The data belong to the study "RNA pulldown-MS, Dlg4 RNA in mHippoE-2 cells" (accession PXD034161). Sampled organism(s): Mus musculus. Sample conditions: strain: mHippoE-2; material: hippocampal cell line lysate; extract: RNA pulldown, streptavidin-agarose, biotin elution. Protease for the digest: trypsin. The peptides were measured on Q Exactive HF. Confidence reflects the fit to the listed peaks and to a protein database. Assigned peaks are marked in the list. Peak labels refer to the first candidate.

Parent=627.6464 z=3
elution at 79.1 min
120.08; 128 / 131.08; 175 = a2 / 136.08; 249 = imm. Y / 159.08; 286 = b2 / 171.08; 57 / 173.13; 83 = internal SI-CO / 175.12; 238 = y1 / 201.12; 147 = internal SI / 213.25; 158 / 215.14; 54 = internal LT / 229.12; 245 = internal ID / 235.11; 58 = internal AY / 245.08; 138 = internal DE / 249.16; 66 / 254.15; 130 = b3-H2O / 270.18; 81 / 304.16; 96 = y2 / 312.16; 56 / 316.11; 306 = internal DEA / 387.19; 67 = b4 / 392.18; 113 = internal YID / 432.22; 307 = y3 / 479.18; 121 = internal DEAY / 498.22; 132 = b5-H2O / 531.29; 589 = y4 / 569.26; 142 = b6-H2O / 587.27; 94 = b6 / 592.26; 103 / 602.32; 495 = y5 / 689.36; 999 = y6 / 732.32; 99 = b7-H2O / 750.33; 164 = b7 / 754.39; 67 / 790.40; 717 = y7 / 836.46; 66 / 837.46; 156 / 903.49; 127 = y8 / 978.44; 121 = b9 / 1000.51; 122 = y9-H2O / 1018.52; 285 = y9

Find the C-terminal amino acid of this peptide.
R, arginine.

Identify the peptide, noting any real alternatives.
ASIDEAYIDLTSAVQER
Certainty: high
Runners-up: none close

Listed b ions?
b2, b4, b6, b7 and b9.